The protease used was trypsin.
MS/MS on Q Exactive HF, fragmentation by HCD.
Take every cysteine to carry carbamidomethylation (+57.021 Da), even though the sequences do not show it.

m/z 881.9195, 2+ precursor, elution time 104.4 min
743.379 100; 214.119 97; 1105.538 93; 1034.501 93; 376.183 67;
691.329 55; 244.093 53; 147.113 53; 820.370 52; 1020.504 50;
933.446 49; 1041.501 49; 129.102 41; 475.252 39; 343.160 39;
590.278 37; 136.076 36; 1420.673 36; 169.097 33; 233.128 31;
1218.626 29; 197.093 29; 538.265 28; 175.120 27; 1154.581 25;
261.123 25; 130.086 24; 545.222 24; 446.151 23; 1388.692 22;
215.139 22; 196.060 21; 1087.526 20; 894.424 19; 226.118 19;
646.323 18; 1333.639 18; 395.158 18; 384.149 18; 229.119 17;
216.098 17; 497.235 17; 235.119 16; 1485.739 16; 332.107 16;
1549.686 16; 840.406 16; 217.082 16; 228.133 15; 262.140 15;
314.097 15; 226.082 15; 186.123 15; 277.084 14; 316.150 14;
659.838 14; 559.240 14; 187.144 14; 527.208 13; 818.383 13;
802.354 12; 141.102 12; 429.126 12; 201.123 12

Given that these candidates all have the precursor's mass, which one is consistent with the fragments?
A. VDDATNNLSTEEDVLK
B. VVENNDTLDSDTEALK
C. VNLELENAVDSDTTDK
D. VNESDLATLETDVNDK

D - VNESDLATLETDVNDK. Matching the b and y ions to the spectrum gives 1 for A, 1 for B, 3 for C and 16 for D.

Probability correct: 0.99
Fragment assignments: 214.119 = b2+, 1105.538 = y10+, 1034.501 = y9+, 376.183 = y3+, 691.329 = y6+, 244.093 = int. NE, 147.113 = y1+, 820.370 = y7+, 933.446 = y8+, 129.102 = y1-H2O+, 475.252 = y4+, 343.160 = b3+, 590.278 = y5+, 1420.673 = y13+, 1218.626 = y11+, 197.093 = b2-NH3+, 130.086 = y1-NH3+, 545.222 = b5+, 446.151 = int. NESD, 215.139 = int. TL, 1087.526 = y10-H2O+, 1333.639 = y12+, 229.119 = int. DL, 216.098 = int. NE-CO, 332.107 = int. ESD, 217.082 = int. ES, 262.140 = y2+, 314.097 = int. ESD-H2O, 226.082 = int. NE-H2O, 186.123 = a2+, 316.150 = int. SDL, 187.144 = int. TL-CO, 527.208 = b5-H2O+, 802.354 = y7-H2O+, 201.123 = int. DL-CO